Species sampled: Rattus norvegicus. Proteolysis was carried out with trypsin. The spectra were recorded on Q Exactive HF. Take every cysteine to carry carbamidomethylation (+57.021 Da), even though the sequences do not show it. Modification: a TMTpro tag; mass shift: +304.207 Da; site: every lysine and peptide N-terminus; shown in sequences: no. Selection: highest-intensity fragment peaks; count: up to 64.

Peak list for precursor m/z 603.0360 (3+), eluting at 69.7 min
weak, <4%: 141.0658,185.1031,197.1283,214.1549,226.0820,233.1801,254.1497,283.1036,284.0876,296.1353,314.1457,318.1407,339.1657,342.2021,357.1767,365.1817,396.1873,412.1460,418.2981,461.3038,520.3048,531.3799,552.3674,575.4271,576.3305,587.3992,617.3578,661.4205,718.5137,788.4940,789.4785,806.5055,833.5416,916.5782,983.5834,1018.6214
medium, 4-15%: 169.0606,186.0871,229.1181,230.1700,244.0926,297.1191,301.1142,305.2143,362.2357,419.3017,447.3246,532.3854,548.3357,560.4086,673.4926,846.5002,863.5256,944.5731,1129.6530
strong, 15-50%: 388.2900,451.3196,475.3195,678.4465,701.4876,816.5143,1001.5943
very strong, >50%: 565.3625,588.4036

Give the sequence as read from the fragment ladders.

For the precursor at m/z 603.0360 in charge state 3+, the neutral mass is 1806.086 Da.

y series, read from the C-terminus, starting from water plus a proton (19.018):
y1 451.3196: +432.3018 = K(+304.21)
y2 565.3625: +114.0429 = N
y3 678.4465: +113.0840 = L/I
y4 806.5055: +128.0590 = Q
y5 863.5256: +57.0201 = G
Gap between the last y ion and the whole peptide (MH+): 943.57 = a stretch that the mass alone does not identify

b series, reading in from the N-terminus, initial value a proton (1.007):
b1 362.2357: +361.2284 = G with the terminal +304.21
b2 475.3195: +113.0838 = L/I
b3 588.4036: +113.0841 = L/I
b4 701.4876: +113.0840 = L/I
b5 816.5143: +115.0267 = D
b6 944.5731: +128.0588 = Q
b7 1001.5943: +57.0212 = G
b8 1129.6530: +128.0587 = Q
Beyond the last b ion, up to the whole peptide (MH+, less water): 659.43 = a stretch that the mass alone does not identify

Answer: the peptide is GILLDQGQLNK, with calculated mass 1806.086 Da. The ladders do not distinguish L from I.

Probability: 0.99
Fragment assignments: internal-QG 186.0871, internal-LD 229.1181, internal-DQ 244.0926, internal-DQG 301.1142, whole tag 305.2143, internal-QGQ 314.1457, internal-LLD 342.2021, internal-LDQ 357.1767, b(1) 362.2357, a(2) 447.3246, y(1) 451.3196, b(2) 475.3195, y(2)-NH3 548.3357, a(3) 560.4086, y(2) 565.3625, b(3) 588.4036, y(3)-NH3 661.4205, a(4) 673.4926, y(3) 678.4465, b(4) 701.4876, y(4)-H2O 788.4940, y(4)-NH3 789.4785, y(4) 806.5055, b(5) 816.5143, y(5)-NH3 846.5002, y(5) 863.5256, a(6) 916.5782, b(6) 944.5731, b(7)-H2O 983.5834, b(7) 1001.5943, b(8) 1129.6530